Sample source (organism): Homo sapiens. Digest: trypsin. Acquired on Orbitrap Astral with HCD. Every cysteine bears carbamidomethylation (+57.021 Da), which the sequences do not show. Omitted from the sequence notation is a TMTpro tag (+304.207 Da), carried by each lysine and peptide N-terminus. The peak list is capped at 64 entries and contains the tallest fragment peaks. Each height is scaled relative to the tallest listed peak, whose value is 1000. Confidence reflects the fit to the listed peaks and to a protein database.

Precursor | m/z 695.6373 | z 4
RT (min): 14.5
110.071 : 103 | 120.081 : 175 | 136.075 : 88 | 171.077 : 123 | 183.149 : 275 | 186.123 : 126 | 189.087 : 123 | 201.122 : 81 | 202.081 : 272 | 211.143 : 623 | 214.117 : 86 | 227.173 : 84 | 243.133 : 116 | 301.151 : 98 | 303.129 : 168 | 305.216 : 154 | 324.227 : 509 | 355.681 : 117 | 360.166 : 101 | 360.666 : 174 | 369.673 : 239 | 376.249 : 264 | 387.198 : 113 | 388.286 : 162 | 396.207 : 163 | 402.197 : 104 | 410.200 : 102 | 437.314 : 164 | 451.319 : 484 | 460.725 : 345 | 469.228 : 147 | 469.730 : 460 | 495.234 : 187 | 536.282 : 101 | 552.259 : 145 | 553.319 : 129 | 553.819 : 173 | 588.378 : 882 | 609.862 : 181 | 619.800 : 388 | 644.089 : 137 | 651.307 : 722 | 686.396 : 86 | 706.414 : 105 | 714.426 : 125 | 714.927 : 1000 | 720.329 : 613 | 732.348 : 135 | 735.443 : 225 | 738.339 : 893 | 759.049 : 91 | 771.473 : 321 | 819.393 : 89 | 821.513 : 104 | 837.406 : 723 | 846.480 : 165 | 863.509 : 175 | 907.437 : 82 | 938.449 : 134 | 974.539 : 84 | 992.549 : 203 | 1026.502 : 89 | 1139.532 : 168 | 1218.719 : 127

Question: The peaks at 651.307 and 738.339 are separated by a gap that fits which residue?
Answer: The interval measures 87.032 and matches serine (S), residue mass 87.032.

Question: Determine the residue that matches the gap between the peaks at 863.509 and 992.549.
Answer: For a gap of 129.040, the match is glutamate (E), with residue mass 129.043.

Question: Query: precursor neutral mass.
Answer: 2778.520 Da, obtained as 4 × (m/z − 1.00728).

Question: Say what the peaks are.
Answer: y1 +K 451.319; y2 +H 588.378; y3 +F 735.443; y4 +Q 863.509; y5 +E 992.549; y6(2+) +L 553.319; y7 +L 1218.719; y7(2+) 609.862; y9(2+) +PL 714.927; y10(2+) +L 771.473; b1 +A 376.249; b2 +C 536.282; b3 +D 651.307; b4 +S 738.339; b5 +V 837.406; b6 +T 938.449; b8 +SN 1139.532; y4-NH3 846.480; y5-H2O 974.539; y9-NH3(2+) 706.414; b4-H2O 720.329; b5-H2O 819.393; internal TS-H2O 171.077; internal LP-CO 183.149; internal NV-CO 186.123; internal TS 189.087; internal VT 201.122; internal SN 202.081; internal LP 211.143; internal NV 214.117; internal LL 227.173; internal LE 243.133; internal SNV 301.151; internal TSN 303.129; internal LPL 324.227; internal VTSN 402.197; internal LPLL 437.314; H immonium 110.071; F immonium 120.081; intact tag 305.216; y6(2+) iso1 553.819

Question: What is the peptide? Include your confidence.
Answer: ACDSVTSNVLPLLLEQFHK
P(correct): 99%

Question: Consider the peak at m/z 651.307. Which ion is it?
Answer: The ion b3 gives the peak at m/z 651.307; it corresponds to the first 3 residues (ACD), charge 1+.